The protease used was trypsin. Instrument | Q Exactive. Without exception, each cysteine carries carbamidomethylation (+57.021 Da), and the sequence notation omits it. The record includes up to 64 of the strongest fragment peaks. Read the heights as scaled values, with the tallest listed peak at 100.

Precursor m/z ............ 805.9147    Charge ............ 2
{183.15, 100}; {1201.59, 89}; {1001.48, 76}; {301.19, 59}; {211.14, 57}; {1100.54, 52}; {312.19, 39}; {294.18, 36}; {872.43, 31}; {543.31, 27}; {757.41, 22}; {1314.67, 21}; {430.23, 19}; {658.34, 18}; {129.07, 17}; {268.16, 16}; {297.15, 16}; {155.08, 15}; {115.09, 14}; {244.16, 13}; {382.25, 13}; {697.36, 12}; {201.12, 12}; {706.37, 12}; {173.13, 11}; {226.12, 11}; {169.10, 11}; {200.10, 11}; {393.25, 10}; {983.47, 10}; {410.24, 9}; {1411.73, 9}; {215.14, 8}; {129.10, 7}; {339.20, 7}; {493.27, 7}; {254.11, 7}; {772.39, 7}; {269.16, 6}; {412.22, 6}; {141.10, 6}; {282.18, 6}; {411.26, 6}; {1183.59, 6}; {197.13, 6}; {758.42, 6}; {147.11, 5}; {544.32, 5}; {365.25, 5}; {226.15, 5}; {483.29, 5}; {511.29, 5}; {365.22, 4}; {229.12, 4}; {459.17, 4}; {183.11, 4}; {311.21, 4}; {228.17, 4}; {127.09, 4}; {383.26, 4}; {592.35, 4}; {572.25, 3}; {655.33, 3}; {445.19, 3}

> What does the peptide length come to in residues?
Residues: 16.

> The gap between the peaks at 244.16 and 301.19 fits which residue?
The gap equals 57.03 and corresponds to glycine (G), which has a residue mass of 57.02.

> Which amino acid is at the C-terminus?
Lysine, i.e. K.

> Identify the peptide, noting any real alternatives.
AGAPLTVEDVDLEGPK
Assignment confidence: 99%
Next best: -

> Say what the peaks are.
mz,ion
127.09,internal-GP-28
129.07,b2
129.10,y1-18
141.10,internal-AP-28
147.11,y1
155.08,internal-GP
169.10,internal-AP
173.13,internal-TV-28
183.15,internal-PL-28
197.13,internal-LT-18
200.10,b3
201.12,internal-TV
211.14,internal-PL
215.14,internal-LT
226.12,internal-GAP
226.15,y2-18
229.12,internal-VE
244.16,y2
269.16,a4
282.18,internal-APL
294.18,internal-PLT-18
297.15,b4
301.19,y3
312.19,internal-PLT
339.20,internal-GAPL
382.25,a5
410.24,b5
411.26,internal-PLTV
412.22,y4-18
430.23,y4
445.19,internal-TVED
459.17,internal-EDVD
483.29,a6
493.27,b6-18
511.29,b6
543.31,y5
592.35,b7-18
655.33,internal-PLTVED
658.34,y6
697.36,y13-18^2+
706.37,y13^2+
757.41,y7
872.43,y8
983.47,y9-18
1001.48,y9
1100.54,y10
1183.59,y11-18
1201.59,y11
1314.67,y12
1411.73,y13

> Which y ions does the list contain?
y1, y2, y3, y4, y5, y6, y7, y8, y9, y10, y11, y12 and y13.

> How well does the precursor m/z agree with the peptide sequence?
Theoretical m/z = 805.9172, thus error = -3.1 ppm.

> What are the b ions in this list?
b2, b3, b4, b5 and b6.

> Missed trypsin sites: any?
None present.